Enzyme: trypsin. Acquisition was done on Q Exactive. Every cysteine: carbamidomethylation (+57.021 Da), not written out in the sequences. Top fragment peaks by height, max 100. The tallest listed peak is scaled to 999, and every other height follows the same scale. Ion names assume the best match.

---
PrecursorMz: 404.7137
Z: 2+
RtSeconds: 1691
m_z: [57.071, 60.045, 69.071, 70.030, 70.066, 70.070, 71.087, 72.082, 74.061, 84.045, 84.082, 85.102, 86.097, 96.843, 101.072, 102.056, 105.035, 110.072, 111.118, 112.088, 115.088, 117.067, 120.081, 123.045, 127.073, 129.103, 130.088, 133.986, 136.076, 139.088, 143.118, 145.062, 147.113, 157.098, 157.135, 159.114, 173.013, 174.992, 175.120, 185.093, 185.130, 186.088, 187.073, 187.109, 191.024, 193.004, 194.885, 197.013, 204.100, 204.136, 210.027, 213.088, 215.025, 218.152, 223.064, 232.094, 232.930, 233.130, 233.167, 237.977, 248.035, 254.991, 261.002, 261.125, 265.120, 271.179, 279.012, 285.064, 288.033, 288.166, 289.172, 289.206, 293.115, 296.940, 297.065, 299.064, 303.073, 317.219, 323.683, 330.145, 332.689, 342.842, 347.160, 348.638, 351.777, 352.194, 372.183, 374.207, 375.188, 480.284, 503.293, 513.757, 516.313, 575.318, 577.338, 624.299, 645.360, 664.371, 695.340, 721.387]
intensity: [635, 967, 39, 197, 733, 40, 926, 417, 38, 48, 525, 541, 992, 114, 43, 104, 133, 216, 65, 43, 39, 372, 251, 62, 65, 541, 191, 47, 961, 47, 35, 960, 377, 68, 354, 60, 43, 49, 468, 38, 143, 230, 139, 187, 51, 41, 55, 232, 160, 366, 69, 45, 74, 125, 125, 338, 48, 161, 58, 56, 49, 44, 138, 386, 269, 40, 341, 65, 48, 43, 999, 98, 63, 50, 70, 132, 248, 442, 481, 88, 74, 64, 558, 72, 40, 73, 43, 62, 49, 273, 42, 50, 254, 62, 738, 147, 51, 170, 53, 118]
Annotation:
  147.113 y1
  204.136 y2
  317.219 y3
  480.284 y4
  577.338 y5
  289.172 y5(2+)
  664.371 y6
  332.689 y6(2+)
  721.387 y7
  145.062 b2
  232.094 b3
  129.103 y1-H2O
  130.088 y1-NH3
  187.109 y2-NH3
  323.683 y6-H2O(2+)
  352.194 y7-H2O(2+)
  60.045 a1
  117.067 a2
  204.100 a3
  157.098 internal-SP-CO
  185.093 internal-SP
  233.130 internal-PY-CO
  261.125 internal-PY
  374.207 internal-PYL
  70.066 P immonium
  84.082 K-NH3 immonium
  86.097 L/I immonium
  136.076 Y immonium
ID: SGSPYLGK (0.99)
Formula: C36H57N9O12 | Bonds covered: 7 of 7 | Measured neutral mass: 807.413 Da | Order not fixed by the main ion series: none